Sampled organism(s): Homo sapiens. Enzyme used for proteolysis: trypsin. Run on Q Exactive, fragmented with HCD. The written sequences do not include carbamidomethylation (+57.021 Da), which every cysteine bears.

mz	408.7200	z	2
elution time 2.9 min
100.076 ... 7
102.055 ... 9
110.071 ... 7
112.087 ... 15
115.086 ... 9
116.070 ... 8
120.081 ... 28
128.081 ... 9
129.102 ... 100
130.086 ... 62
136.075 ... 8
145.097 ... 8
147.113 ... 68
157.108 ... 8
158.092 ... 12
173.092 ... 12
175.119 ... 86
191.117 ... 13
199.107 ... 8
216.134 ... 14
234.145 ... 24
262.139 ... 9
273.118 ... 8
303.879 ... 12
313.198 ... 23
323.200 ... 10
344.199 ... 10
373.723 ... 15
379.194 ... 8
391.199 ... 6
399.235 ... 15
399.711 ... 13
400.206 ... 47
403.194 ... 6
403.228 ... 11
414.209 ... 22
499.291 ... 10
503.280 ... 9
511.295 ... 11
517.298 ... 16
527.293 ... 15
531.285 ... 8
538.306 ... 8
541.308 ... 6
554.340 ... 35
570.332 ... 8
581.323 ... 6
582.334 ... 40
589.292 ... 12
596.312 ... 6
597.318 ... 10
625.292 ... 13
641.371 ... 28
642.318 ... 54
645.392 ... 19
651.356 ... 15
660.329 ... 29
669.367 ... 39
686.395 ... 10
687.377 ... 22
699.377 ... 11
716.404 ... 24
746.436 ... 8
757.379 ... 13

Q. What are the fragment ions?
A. imm(E) (102.055) | imm(R-NH3) (112.087) | y1-H2O (157.108) | y1-NH3 (158.092) | y1 (175.119) | y2-NH3 (273.118) | p-H2O²⁺ (399.711) | p-NH3²⁺ (400.206) | y3 (403.228) | b4 (414.209) | b5 (527.293) | y5 (589.292) | b6-NH3 (625.292) | b6 (642.318) | y6 (660.329)

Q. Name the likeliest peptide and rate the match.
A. RAGELDR
Probability: 95%

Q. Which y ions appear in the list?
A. y1, y3, y5 and y6.

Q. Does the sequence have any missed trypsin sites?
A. 1 found, after R1.